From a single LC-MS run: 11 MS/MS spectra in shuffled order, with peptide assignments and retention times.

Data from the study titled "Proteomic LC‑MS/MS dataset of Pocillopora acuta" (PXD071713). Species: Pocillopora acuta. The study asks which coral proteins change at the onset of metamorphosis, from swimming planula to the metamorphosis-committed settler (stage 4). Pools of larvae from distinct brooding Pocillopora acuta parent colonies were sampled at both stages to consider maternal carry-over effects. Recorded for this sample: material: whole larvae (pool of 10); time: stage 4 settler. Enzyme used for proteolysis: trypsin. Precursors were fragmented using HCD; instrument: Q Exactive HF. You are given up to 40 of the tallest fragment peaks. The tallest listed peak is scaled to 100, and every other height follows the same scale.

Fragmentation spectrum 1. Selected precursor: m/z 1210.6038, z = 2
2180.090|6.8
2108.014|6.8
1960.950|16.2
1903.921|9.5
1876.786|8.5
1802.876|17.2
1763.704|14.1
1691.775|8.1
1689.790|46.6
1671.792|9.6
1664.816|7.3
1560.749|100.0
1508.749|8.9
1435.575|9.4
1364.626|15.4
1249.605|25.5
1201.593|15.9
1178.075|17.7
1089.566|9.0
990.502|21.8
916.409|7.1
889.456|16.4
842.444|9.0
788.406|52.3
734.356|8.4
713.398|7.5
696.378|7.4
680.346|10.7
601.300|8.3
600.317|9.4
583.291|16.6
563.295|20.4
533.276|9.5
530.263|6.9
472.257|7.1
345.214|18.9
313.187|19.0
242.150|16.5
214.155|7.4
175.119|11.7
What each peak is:
y13	1560.749
y6	788.406
y14	1689.790
y10	1249.605
y8	990.502
y4	563.295
b3	313.187
y15	1802.876
b2	242.150
y7	889.456
y17	1960.950
prec-H2O^2+	1201.593
y11	1364.626
y1	175.119
y14-H2O	1671.792
y16	1903.921
b6-H2O	600.317
y9	1089.566
b8-H2O	842.444
b6-NH3	601.300
b7-H2O	713.398
a2	214.155
y18	2108.014
Call: QLAFGTIEPVDC(+57.02)VTTPQPYQR, 99%
Retention time: 37.8 min

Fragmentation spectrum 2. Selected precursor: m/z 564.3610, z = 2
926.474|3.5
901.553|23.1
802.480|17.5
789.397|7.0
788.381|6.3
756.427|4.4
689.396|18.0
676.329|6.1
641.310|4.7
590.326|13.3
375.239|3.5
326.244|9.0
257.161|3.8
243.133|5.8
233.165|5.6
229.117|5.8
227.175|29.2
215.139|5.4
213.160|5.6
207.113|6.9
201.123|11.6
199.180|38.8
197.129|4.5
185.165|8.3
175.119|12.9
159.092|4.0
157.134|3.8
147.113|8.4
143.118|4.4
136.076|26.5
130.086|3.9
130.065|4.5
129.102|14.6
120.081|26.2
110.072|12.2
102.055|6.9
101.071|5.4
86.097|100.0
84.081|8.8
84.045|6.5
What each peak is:
imm(L/I)	86.097
a2	199.180
b2	227.175
y8	901.553
y6	689.396
y7	802.480
y5	590.326
y1	175.119
int(VT)	201.123
b3	326.244
int(IV-CO)	185.165
int(IV)	213.160
y3	375.239
Call: LIVLVTNSIR, 99%
Retention time: 35.0 min

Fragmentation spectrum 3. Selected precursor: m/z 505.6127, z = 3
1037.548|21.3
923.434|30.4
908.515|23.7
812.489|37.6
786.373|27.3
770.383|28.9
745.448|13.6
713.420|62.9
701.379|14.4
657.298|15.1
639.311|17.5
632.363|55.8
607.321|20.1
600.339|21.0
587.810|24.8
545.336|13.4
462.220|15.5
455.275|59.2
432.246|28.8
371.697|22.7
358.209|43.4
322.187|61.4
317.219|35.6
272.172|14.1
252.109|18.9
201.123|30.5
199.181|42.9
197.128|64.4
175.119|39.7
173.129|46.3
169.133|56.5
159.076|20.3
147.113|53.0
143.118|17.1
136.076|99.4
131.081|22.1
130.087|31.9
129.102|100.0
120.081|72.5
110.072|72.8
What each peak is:
y1-H2O	129.102
imm(Y)	136.076
imm(H)	110.072
y6	632.363
y1	147.113
a2	199.181
y3	317.219
y1-NH3	130.087
b6	770.383
y4	432.246
y10^2+	587.810
y8	908.515
y9	1037.548
b5	607.321
y12^2+	701.379
y7	745.448
y5	545.336
Call: ILNHEYLSIDGLK, 99%
Retention time: 31.6 min

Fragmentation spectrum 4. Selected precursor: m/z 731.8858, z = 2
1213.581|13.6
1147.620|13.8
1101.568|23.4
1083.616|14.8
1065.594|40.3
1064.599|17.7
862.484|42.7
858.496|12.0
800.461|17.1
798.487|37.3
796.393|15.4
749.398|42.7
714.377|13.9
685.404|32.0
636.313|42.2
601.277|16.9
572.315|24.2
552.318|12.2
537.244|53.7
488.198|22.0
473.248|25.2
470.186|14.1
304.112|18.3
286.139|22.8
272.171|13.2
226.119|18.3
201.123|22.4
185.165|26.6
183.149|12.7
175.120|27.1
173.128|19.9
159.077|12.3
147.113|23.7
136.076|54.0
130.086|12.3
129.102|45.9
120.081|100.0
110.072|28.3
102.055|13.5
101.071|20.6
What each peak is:
y5	537.244
y8	862.484
y7	749.398
y6	636.313
y8-CH4SO	798.487
y7-CH4SO	685.404
y1	175.120
y5-CH4SO	473.248
y6-CH4SO	572.315
int(DIG)	286.139
b5	488.198
b6	601.277
y11-CH4SO	1083.616
b5-H2O	470.186
b7	714.377
y11	1147.620
Call: SDIGDILLVGGM(+15.99)TR, 98%
Retention time: 38.7 min

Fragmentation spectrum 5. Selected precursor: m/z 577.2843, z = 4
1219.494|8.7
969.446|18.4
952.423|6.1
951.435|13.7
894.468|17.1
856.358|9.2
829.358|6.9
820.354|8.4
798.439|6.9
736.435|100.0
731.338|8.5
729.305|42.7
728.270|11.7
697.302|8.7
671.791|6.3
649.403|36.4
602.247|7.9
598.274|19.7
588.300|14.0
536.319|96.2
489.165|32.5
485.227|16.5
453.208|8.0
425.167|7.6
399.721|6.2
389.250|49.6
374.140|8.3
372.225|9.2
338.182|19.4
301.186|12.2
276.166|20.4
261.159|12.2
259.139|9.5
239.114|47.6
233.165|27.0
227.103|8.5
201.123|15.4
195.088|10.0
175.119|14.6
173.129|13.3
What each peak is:
y6	736.435
y4	536.319
y3	389.250
b2	239.114
b12^2+	729.305
y5	649.403
int(PEM(+15.99)D)	489.165
int(LF-CO)	233.165
y2	276.166
b10^2+	598.274
b3	338.182
b8	969.446
b8^2+	485.227
int(LS)	201.123
y1	175.119
b8-H2O	951.435
int(LS-CO)	173.129
int(LF)	261.159
b6	728.270
y2-NH3	259.139
b7	856.358
y3-NH3	372.225
int(PE)	227.103
b14-H2O^2+	820.354
int(PEM(+15.99))	374.140
b4	453.208
int(PEM(+15.99)DL)	602.247
b14^2+	829.358
b11^2+	671.791
b8-NH3	952.423
Call: THVDC(+57.02)DKLPEM(+15.99)DLSLFITR, 99%
Retention time: 36.1 min

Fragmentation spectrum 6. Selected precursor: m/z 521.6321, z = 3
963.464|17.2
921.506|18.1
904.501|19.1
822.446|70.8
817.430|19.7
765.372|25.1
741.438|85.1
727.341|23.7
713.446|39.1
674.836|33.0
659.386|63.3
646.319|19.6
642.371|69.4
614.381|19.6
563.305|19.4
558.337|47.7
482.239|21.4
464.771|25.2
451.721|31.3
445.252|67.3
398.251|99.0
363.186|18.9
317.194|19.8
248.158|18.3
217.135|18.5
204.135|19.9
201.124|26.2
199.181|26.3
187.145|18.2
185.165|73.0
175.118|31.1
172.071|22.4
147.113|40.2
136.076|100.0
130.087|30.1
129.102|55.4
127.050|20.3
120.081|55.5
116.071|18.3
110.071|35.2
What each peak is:
imm(Y)	136.076
b3	398.251
b6	741.438
y7	822.446
b5	642.371
y4	445.252
y6	659.386
imm(F)	120.081
y5	558.337
a6	713.446
y1	175.118
y3	317.194
a5	614.381
b7	904.501
b4^2+	248.158
y8	921.506
Call: RIQPFVYTIQAAR, 99%
Retention time: 31.4 min

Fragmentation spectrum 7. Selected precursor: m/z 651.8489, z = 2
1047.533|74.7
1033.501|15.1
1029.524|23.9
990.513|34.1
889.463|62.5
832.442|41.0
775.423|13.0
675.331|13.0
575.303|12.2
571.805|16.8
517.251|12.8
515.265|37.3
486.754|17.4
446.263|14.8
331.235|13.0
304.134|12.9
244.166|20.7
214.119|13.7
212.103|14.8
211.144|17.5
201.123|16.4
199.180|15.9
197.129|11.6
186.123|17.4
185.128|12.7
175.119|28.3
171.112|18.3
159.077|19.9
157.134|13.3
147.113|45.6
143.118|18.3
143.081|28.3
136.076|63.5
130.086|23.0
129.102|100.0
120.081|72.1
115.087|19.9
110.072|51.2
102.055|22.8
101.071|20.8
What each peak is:
y1-H2O	129.102
y11	1047.533
y9	889.463
y1	147.113
y8	832.442
y11-H2O^2+	515.265
y10	990.513
b2	143.081
y11-H2O	1029.524
y1-NH3	130.086
imm(E)	102.055
a2	115.087
int(GT)	159.077
int(LG-CO)	143.118
int(LG)	171.112
y10-H2O^2+	486.754
y12-H2O^2+	571.805
int(SL)	201.123
y4	446.263
int(AL-CO)	157.134
y7	775.423
y3	331.235
int(AL)	185.128
y5	575.303
Call: AALGTGGSLEDAIK, 99%
Retention time: 28.5 min

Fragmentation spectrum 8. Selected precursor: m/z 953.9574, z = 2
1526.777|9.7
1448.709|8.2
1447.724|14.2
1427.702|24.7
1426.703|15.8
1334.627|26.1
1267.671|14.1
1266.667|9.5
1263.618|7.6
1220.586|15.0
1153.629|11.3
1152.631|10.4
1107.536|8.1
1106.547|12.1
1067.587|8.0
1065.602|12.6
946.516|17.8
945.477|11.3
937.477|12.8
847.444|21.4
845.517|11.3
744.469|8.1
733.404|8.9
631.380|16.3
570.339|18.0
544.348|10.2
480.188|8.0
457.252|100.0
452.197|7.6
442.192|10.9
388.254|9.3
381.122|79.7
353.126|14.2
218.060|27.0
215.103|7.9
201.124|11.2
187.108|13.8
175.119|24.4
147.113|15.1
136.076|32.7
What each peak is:
y4	457.252
imm(Y)	136.076
y11	1334.627
y1	175.119
y7	847.444
y5	570.339
y8	946.516
y10	1220.586
y12	1447.724
a2	187.108
y9	1106.547
b5-H2O	442.192
y6	733.404
b2	215.103
Call: DVSSALNNC(+57.02)VNYLPGQR, 99%
Apparently also in the isolation window: C(+57.02)GYVC(+57.02)NSGYTLSGVQIK, charge 2, m/z 953.45; its peaks: y1 147.113, b2 218.060, b3 381.122, y3 388.254, y5 544.348, y6 631.380, y7 744.469, y8 845.517, y10 1065.602, y11 1152.631, y12 1266.667, y13 1426.703
Retention time: 31.3 min

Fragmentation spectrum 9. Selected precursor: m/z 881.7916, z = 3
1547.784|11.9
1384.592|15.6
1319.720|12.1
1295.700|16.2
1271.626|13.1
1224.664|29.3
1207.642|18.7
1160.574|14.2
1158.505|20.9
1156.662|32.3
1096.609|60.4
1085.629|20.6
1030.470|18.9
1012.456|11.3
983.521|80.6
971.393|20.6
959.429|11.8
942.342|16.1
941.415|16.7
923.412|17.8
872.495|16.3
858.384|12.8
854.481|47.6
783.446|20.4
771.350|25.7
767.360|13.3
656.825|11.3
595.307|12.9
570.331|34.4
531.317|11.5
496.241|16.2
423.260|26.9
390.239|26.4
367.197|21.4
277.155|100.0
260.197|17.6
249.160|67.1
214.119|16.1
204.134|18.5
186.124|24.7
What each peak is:
b2	277.155
y8	983.521
a2	249.160
y9	1096.609
y7	854.481
y4	570.331
y10	1224.664
y3	423.260
b3	390.239
int(NV-CO)	186.124
y6	783.446
y10-NH3	1207.642
y2	260.197
y11	1295.700
int(NV)	214.119
b10	1160.574
Call: YLLPKEEEGTSTAQLEANVFYLK, 99%
Retention time: 38.9 min

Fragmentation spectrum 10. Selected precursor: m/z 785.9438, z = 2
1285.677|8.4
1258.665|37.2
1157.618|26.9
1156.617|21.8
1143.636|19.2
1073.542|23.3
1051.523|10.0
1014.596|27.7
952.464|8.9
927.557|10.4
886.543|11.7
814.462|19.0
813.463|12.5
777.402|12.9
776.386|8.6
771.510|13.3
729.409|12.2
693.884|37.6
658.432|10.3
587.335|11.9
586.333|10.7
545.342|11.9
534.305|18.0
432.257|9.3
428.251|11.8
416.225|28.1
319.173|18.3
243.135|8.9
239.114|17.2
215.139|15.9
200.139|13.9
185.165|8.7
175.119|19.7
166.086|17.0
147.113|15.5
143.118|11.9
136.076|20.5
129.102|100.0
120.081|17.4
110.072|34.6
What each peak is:
y13^2+	693.884
y12	1258.665
y10	1014.596
y1	175.119
y11	1143.636
y3	319.173
y7	771.510
y14^2+	729.409
y5	545.342
b4	428.251
y8	886.543
y6	658.432
y4	432.257
Call: LAKDEGADIILIGSR, 99%
Retention time: 31.1 min

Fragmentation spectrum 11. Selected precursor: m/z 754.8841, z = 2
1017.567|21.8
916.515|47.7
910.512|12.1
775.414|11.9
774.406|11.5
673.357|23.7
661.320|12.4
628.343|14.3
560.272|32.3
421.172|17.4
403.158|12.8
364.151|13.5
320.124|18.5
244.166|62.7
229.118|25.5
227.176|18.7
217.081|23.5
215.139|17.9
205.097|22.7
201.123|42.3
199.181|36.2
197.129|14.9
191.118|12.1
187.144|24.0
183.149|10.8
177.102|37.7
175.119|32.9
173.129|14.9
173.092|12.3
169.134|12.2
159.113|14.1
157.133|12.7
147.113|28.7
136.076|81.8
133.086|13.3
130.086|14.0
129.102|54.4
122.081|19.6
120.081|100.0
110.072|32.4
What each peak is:
imm(F)	120.081
y2	244.166
y1-H2O	129.102
y8	916.515
a2	177.102
int(PVSEF)	560.272
y1	147.113
int(PVSEFI)	673.357
b2	205.097
y9	1017.567
b3	320.124
b4	421.172
y1-NH3	130.086
int(FDT)	364.151
b4-H2O	403.158
Call: GFDTATPVSEFIPK, 99%
Retention time: 39.6 min